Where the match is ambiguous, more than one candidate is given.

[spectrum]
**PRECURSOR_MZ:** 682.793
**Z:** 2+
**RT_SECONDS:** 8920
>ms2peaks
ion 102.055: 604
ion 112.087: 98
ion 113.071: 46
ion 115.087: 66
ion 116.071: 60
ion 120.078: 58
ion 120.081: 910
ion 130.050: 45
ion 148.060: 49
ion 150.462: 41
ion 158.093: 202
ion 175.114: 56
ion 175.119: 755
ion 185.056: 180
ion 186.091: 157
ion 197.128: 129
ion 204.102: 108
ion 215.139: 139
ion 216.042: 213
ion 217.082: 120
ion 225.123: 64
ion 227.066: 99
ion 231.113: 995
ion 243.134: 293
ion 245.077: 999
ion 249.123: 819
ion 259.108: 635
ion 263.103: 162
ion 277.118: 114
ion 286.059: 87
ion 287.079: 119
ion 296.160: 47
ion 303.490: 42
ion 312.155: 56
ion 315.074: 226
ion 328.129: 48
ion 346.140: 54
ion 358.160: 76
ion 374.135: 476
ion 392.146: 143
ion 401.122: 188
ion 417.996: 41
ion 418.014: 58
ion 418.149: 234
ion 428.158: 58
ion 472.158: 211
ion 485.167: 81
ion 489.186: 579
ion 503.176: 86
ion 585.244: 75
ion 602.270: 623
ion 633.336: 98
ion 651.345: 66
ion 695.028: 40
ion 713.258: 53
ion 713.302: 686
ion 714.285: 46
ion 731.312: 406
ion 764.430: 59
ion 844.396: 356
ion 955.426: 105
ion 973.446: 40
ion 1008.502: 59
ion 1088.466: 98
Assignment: EFDEIELAY(+79.97)R
Reliability: almost certain, 99%
Modified residues: phosphorylation on Y9 | Share of listed intensity explained: 79% | Bond coverage: 8 of 9 | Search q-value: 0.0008 | Measured neutral mass: 1363.571 Da | Residues whose order the peaks leave open: E1-F2
Peak labels:
| m/z | ion |
|---|---|
| 175.119 | y1 |
| 418.149 | y2 |
| 489.186 | y3 |
| 602.270 | y4 |
| 731.312 | y5 |
| 844.396 | y6 |
| 973.446 | y7 |
| 1088.466 | y8 |
| 277.118 | b2 |
| 392.146 | b3 |
| 158.093 | y1-NH3 |
| 401.122 | y2-NH3 |
| 472.158 | y3-NH3 |
| 585.244 | y4-NH3 |
| 713.302 | y5-H2O |
| 714.285 | y5-NH3 |
| 955.426 | y7-H2O |
| 259.108 | b2-H2O |
| 374.135 | b3-H2O |
| 503.176 | b4-H2O |
| 102.055 | a1 |
| 249.123 | a2 |
| 215.139 | internal EI-CO |
| 217.082 | internal DE-CO |
| 225.123 | internal EI-H2O |
| 227.066 | internal DE-H2O |
| 243.134 | internal EI |
| 245.077 | internal DE |
| 263.103 | internal FD |
| 287.079 | internal AY(+79.97)-CO |
| 315.074 | internal AY(+79.97) |
| 358.160 | internal DEI |
| 428.158 | internal LAY(+79.97) |
| 112.087 | imm(R-NH3) |
| 120.081 | imm(F) |
| 216.042 | imm(Y(ph)) |

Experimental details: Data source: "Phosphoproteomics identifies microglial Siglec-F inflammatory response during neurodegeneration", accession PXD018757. This one is from Mus musculus. Enzymatic digestion was performed using trypsin. Method used for fragmentation: HCD.